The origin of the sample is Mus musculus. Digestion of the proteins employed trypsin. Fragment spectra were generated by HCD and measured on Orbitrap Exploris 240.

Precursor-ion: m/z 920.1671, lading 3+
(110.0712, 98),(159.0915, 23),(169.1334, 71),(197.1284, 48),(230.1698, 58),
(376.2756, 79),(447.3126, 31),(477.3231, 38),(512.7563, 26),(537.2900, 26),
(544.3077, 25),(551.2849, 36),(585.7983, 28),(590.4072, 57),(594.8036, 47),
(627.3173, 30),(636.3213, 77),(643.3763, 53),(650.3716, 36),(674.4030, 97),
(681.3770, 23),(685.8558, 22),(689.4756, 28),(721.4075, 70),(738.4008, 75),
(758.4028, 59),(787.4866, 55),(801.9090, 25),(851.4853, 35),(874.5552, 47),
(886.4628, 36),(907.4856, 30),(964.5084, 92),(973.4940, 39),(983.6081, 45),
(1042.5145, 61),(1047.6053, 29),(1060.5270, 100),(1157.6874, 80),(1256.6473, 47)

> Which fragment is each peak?
376.2756 y1 +K[TMT6plex]
447.3126 y2 +A
681.3770 y4 +SM[Oxidation]
738.4008 y5 +G
851.4853 y6 +L
1047.6053 y8 +PV
544.3077 b2 +[TMT6plex]-QW
643.3763 b3 +V
758.4028 b4 +D
886.4628 b5 +Q
973.4940 b6 +S
1060.5270 b7 +S
1256.6473 b9 +PV
674.4030 y5-64
787.4866 y6-64
983.6081 y8-64
1042.5145 b7-18
159.0915 immonium W
230.1698 cleaved tag

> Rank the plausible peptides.
[TMT6plex]-QWVDQSSPVLLDNPVLGSM[Oxidation]AK[TMT6plex] [firm]

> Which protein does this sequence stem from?
Estradiol 17 beta-dehydrogenase 5 (Akr1c6, P70694), residues 226 to 246.

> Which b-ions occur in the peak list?
b2, b3, b4, b5, b6, b7 and b9.